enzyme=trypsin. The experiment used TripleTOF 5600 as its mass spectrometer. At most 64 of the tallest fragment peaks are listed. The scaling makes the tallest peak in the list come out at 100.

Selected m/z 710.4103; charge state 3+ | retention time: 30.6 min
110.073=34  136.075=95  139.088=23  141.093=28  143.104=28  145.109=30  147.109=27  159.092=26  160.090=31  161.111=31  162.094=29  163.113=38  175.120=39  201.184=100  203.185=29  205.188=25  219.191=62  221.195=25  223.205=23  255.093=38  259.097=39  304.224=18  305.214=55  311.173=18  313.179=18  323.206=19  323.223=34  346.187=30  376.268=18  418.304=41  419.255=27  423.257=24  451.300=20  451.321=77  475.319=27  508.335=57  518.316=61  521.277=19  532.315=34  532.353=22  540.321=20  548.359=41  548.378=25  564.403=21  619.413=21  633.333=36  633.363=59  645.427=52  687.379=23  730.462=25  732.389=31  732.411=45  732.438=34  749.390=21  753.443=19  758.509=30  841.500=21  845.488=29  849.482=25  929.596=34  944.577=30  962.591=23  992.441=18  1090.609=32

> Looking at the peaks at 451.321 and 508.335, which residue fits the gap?
A difference of 57.014 is observed; it matches glycine (G), residue mass 57.021.

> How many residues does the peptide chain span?
Its length is 15 residues.

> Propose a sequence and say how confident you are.
  [iTRAQ8plex]-DVNVLVVGSTGYIGK[iTRAQ8plex]	99%

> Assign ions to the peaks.
451.321 y1
508.335 y2
841.500 y5
633.363 b3
732.411 b4
845.488 b5
944.577 b6
136.075 immonium Y

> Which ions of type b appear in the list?
b3, b4, b5 and b6.

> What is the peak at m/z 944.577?
m/z 944.577 is due to b6, that is, the first 6 residues (DVNVLV), charge 1+.

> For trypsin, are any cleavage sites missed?
None.